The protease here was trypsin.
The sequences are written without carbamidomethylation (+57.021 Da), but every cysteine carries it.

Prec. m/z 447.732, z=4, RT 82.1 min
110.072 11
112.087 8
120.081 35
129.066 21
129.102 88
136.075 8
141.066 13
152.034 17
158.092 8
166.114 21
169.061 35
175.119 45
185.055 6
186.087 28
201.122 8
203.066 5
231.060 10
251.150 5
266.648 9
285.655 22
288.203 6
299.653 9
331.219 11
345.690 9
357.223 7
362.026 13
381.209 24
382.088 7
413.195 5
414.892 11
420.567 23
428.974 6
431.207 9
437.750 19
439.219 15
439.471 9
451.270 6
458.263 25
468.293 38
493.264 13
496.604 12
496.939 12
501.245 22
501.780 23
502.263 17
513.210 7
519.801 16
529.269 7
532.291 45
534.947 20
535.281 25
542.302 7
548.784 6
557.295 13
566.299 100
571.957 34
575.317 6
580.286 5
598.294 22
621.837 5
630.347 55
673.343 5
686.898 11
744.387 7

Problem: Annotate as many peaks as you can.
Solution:
175.119  y1
331.219  y2
166.114  y2++
345.690  y5++
381.209  y6++
437.750  y7++
501.780  y8++
566.299  y9++
630.347  y10++
420.567  y10+++
686.898  y11++
458.263  y11+++
496.604  y12+++
534.947  y13+++
186.087  b2
542.302  y4-NH3
673.343  y5-NH3
744.387  y6-NH3
493.264  y8-NH3++
557.295  y9-H2O++
621.837  y10-NH3++
169.061  b2-NH3
158.092  a2
203.066  internal DD-CO
231.060  internal DD
112.087  imm R-NH3
496.939  y12+++ M+1
535.281  y13+++ M+1

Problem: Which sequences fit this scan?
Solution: GQDDLKEQLAMVERR
Est. probability: 99%

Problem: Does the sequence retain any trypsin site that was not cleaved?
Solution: 2 skipped, after K6 and R14.